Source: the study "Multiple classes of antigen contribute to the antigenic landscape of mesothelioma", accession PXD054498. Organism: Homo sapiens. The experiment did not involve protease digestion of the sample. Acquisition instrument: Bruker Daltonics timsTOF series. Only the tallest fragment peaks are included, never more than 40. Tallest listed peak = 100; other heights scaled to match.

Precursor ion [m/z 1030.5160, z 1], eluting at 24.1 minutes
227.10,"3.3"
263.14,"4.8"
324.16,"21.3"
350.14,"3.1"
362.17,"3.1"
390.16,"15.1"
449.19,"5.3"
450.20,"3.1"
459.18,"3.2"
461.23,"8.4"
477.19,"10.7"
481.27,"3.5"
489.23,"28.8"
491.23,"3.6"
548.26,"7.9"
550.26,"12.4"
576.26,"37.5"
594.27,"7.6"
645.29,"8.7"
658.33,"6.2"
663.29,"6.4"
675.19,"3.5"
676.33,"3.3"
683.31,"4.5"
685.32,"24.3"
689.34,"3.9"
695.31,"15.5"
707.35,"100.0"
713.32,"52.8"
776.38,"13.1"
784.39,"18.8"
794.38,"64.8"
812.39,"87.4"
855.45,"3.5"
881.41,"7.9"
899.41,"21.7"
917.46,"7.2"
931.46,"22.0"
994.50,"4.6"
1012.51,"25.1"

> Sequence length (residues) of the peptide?
Length: 9 residues.

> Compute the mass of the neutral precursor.
1029.509 Da, obtained as 1 × (m/z − 1.00728).

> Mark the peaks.
481.27	y4+
707.35	y6+ +PE
794.38	y7+ +S
931.46	y8+ +H
324.16	b3+ +VHS
550.26	b5+ +PE
713.32	b6+ +Y
812.39	b7+ +V
899.41	b8+ +S
689.34	y6-H2O+
776.38	y7-H2O+
695.31	b6-H2O+
881.41	b8-H2O+
685.32	a6+
784.39	a7+
1012.51	precursor-H2O+
227.10	int. PE
263.14	int. YV
390.16	int. PEY
477.19	int. SPEY
489.23	int. PEYV
576.26	int. PEYVS

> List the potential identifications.
1. VHSPEYVSL: very strong, 99%

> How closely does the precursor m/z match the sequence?
The theoretical value, m/z 1030.5204, yields a relative error of -4.3 ppm.

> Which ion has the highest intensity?
The identity of the m/z 707.35 peak is y6+: the last 6 residues (PEYVSL), charge 1+.

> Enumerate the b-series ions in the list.
b3, b5, b6, b7 and b8.

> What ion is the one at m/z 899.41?
m/z 899.41 is due to b8+, that is, the first 8 residues (VHSPEYVS), charge 1+.